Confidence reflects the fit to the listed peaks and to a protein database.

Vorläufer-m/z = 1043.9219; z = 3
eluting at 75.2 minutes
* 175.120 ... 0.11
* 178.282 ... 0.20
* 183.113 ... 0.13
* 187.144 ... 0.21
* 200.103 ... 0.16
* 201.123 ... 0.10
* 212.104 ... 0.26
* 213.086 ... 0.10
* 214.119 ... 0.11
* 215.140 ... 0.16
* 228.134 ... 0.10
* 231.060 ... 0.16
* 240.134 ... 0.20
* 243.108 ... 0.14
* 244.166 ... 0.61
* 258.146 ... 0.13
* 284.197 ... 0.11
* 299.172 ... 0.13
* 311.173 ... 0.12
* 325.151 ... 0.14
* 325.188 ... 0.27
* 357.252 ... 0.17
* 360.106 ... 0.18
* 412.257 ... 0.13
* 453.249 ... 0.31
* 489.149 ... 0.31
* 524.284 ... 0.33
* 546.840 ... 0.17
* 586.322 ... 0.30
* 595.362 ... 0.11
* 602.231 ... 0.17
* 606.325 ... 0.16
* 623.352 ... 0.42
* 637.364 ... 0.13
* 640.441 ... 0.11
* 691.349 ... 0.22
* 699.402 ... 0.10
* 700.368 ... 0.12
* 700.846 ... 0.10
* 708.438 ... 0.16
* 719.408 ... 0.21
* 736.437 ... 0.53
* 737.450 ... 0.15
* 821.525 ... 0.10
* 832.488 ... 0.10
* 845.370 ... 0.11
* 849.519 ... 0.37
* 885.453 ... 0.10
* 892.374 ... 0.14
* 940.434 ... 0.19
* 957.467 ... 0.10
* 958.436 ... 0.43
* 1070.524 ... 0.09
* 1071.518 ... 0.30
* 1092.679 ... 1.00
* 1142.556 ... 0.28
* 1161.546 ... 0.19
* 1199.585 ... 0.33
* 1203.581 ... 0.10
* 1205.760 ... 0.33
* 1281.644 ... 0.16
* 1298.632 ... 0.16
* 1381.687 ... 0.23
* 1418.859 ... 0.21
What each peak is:
ion	m/z
y(2) +PK	244.166
y(3) +L	357.252
y(6) +AVL	640.441
y(10)	1092.679
y(10)++	546.840
y(11) +L	1205.760
y(14) +GGV	1418.859
b(2) +N(deam)D	231.060
b(3) +E	360.106
b(4) +E	489.149
b(5) +L	602.231
b(8) +N(deam)KL	958.436
b(9) +L	1071.518
b(10) +A	1142.556
b(11) +G	1199.585
b(12) +V	1298.632
b(8)-H2O	940.434
b(12)-NH3	1281.644
b(13)-H2O	1381.687
b(13)-H2O++	691.349
VT-H2O internal	183.113
TI-CO internal	187.144
AQ internal	200.103
VT internal	201.123
PN internal	212.104
GGV internal	214.119
TI internal	215.140
NI internal	228.134
GVT-H2O internal	240.134
QGG internal	243.108
GVT internal	258.146
AVL internal	284.197
QAV internal	299.172
LPN internal	325.188
IQAV internal	412.257
PNIQ internal	453.249
PNIQA internal	524.284
PNIQAV internal	623.352
Peptide candidates:
1. N(deam)DEELN(deam)KLLAGVTIAQGGVLPNIQAVLLPK | very strong, 98%
PTMs: deamidation on N1 and deamidation on N6
Elemental formula: C140H237N35O45
Error: +3.4 ppm
Intensity explained: 69%
Bonds covered: 15 of 29
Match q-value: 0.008
Precursor neutral mass: 3128.744 Da
Order not fixed by the main ion series: N1-D2, N6-L8, T13-Q16, G17-V19, P21-Q24, A25-L27, P29-K30

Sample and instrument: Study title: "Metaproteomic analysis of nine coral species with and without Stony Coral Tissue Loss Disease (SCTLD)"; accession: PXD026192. Recorded for this sample: organism: Pseudodiploria clivosa; material: coral nubbin (tissue with skeleton). Digestion enzyme: trypsin. The instrument in this experiment was Orbitrap Fusion Lumos.